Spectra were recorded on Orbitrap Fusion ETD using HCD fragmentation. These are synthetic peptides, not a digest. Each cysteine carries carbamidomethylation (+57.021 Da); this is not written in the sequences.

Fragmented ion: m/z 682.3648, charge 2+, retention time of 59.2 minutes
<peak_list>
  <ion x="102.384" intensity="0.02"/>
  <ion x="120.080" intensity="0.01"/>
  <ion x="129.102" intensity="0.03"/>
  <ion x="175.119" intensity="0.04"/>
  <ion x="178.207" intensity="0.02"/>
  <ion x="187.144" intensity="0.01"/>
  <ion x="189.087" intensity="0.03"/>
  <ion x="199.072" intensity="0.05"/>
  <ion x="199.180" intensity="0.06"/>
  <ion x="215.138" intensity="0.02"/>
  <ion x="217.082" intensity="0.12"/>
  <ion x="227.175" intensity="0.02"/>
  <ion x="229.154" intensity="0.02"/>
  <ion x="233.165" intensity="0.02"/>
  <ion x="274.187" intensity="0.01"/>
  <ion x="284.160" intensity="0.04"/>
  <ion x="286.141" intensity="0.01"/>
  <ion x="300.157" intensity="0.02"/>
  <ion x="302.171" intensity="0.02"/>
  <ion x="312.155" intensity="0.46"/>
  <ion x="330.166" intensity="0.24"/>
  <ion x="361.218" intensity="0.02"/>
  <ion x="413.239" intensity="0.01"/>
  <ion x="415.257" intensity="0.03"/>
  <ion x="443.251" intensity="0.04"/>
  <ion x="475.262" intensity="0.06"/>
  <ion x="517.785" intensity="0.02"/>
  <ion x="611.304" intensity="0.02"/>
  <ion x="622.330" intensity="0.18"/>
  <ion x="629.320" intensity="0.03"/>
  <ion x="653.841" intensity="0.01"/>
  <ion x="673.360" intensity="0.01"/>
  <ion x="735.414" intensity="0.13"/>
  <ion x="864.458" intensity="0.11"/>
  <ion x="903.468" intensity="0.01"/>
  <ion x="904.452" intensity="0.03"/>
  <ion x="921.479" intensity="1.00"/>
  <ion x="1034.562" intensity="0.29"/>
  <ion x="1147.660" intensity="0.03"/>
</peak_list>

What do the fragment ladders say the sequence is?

Precursor at m/z 682.3648 and 2+, hence neutral mass 1362.715 Da.

y ladder as read from the C-terminus, with water plus a proton (19.018) as the base:
y1 175.119: +156.101 = R
y2 274.187: +99.068 = V
y3 361.218: +87.031 = S
y4 475.262: +114.044 = N
y5 622.330: +147.068 = F
y6 735.414: +113.084 = L/I
y7 864.458: +129.044 = E
y8 921.479: +57.021 = G
y9 1034.562: +113.083 = L/I
Beyond the last y ion, up to the whole peptide (MH+): 329.16 = a stretch of undetermined residues

The b ions, taken from the N-terminus, build up from a proton (1.007):
b2 217.082: +216.075 = a gap (could be D + T, or E + S, in either order)
b3 330.166: +113.084 = L/I
b4 443.251: +113.085 = L/I
b ion 629.320: +186.069 = a gap (could be W, or A + D, or E + G, in either order)

These singly charged ions give only part of the sequence: {216.075}LLGELFNSVR. Leu and Ile weigh the same, so both are written L.

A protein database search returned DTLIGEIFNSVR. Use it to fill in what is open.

The gap of 216.075 is DT, calculated 216.075.
Peptide mass: 1362.714 Da (calculated).

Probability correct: 99%
Interpreted peaks:
mz,ion
120.08,immonium F
175.12,y(1)
187.14,int. TL-28
189.09,a(2)
199.07,b(2)-18
199.18,int. LI-28
215.14,int. TL
217.08,b(2)
227.18,int. LI
274.19,y(2)
300.16,int. IGE
302.17,a(3)
312.16,b(3)-18
330.17,b(3)
361.22,y(3)
413.24,int. LIGE
415.26,a(4)
443.25,b(4)
475.26,y(4)
517.79,y(9)^2
611.30,b(6)-18
622.33,y(5)
629.32,b(6)
673.36,precursor-18^2
735.41,y(6)
864.46,y(7)
903.47,y(8)-18
904.45,y(8)-17
921.48,y(8)
1034.56,y(9)